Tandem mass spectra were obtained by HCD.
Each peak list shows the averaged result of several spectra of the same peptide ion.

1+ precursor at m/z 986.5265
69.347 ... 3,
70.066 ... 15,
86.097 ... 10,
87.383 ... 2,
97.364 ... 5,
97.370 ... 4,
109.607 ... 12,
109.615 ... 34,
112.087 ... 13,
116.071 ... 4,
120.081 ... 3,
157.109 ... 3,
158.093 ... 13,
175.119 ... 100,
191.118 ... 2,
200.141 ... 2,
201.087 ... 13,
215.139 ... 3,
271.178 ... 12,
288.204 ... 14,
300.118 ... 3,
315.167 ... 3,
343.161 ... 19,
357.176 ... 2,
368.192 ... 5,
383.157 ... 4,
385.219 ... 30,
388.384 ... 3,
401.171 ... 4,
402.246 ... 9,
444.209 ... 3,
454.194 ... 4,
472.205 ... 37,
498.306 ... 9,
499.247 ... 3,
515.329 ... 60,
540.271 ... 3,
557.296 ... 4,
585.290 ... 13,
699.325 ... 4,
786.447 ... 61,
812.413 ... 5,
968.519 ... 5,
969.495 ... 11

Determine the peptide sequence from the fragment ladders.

Precursor m/z 986.5265 at 1+ works out to 985.519 Da neutral mass.

Stepping through the y ions from the C-terminus, beginning from water plus a proton (19.018):
y1 175.119: +156.101 = R
y2 288.204: +113.085 = L/I
y3 402.246: +114.042 = N
y4 515.329: +113.083 = L/I
y? 786.447: +271.118 = a gap that fits D + R (order open)
From the final y ion to the whole peptide (MH+): 200.08 = a gap that fits A + E, or C + P (order open)

b series | from N-terminus | start H+ (1.007):
b2 201.087: +200.080 = a gap that fits A + E, or C + P (order open)
b4 343.161: +142.074 = possibly A + A
b5 472.205: +129.044 = E
b6 585.290: +113.085 = L/I
b7 699.325: +114.035 = N
b8 812.413: +113.088 = L/I
From the end of the b ladder to the whole peptide (MH+, less water): 156.10 = R

Partial sequence: {200.080}{142.074}ELNLR. Mass does not tell L from I, so L stands for either.

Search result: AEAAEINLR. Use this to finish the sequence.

AE weighs 200.080, for the gap of 200.080.
AA weighs 142.074, for the gap of 142.074.
Its calculated mass is 985.519 Da, and the precursor gives 985.519.

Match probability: 0.99
Matched peaks:
mz,ion
175.119,y(1)
786.447,y(7)
515.329,y(4)
472.205,b(5)
343.161,b(4)
288.204,y(2)
201.087,b(2)
585.290,b(6)
112.087,Imm-R-NH3
969.495,p-NH3
86.097,Imm-L/I
402.246,y(3)
498.306,y(4)-NH3
968.519,p-H2O
812.413,b(8)
557.296,a(6)
401.171,internal-EAAE
699.325,b(7)
454.194,b(5)-H2O
444.209,a(5)
315.167,a(4)
157.109,y(1)-H2O
357.176,internal-EIN